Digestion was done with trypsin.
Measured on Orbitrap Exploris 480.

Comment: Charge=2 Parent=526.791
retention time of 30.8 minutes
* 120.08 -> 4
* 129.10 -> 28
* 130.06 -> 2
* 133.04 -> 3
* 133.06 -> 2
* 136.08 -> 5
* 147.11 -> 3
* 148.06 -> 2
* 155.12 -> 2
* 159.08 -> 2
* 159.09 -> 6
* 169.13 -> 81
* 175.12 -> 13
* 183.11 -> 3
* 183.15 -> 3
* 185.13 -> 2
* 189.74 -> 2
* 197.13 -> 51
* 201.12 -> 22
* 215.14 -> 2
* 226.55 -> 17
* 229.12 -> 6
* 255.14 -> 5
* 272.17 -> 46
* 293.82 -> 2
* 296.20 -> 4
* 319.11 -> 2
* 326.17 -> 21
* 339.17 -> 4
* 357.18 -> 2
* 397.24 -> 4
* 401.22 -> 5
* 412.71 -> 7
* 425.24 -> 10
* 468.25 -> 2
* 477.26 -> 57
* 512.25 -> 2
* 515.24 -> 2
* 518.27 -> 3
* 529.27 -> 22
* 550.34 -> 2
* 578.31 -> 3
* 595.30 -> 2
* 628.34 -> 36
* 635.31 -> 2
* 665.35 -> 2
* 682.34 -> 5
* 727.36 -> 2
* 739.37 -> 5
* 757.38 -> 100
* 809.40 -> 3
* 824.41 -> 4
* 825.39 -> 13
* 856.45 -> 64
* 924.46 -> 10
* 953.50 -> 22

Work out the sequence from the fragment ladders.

The precursor at m/z 526.791, charge 2+, has a neutral mass of 1051.567 Da.

y-ion series, C-terminus onward, starting at 19.018 (water plus a proton):
y1 175.12: +156.10 = R
y2 272.17: +97.05 = P
y3 401.22: +129.05 = E
y4 529.27: +128.05 = Q
y5 628.34: +99.07 = V
y6 757.38: +129.04 = E
y7 856.45: +99.07 = V
y8 953.50: +97.05 = P
MH+ exceeds the last y ion by 99.07, corresponding to V

b series, N-terminal residue first, counted from a proton (1.007):
b2 197.13: +196.12 = a gap that may be P + V (this step gives no order)
b3 296.20: +99.07 = V
b4 425.24: +129.04 = E

The spectrum matches VPVEVQEPR, whose calculated mass is 1051.566 Da.

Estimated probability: 99%
Fragment annotation:
* 169.13 = a2
* 175.12 = y1
* 197.13 = b2
* 201.12 = int VE-CO
* 229.12 = int VE
* 255.14 = y2-NH3
* 272.17 = y2
* 296.20 = b3
* 326.17 = int PVE
* 357.18 = int EVQ
* 397.24 = a4
* 401.22 = y3
* 425.24 = b4
* 468.25 = y8-H2O^2
* 477.26 = y8^2
* 512.25 = y4-NH3
* 529.27 = y4
* 628.34 = y5
* 682.34 = int PVEVQE
* 739.37 = y6-H2O
* 757.38 = y6
* 856.45 = y7
* 953.50 = y8